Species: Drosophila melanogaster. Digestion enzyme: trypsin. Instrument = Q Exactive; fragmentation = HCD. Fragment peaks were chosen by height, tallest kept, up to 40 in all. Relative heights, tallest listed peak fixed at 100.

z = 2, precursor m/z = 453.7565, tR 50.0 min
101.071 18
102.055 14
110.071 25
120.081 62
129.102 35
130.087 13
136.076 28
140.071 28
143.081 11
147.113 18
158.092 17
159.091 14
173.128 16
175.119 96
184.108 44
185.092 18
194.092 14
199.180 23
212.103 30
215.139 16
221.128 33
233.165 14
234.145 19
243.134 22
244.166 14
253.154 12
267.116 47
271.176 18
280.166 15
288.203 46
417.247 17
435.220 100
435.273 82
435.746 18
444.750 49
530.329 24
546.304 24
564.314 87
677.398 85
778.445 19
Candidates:
1. QTLEFIR [99%]
Calculated mass: 905.4971 Da
Precursor mass error: +1.5 ppm
Backbone bonds with an ion: 6 of 6
Observed mass: 905.498 Da
Order not shown by the fragments: none
Labelled peaks:
175.119	y1
564.314	y4
677.398	y5
435.273	y3
120.081	imm. F
444.750	p-H2O²⁺
288.203	y2
212.103	b2-H2O
546.304	y4-H2O
243.134	int(LE)
778.445	y6
101.071	a1
271.176	y2-NH3
158.092	y1-NH3
215.139	int(TL)
102.055	imm. E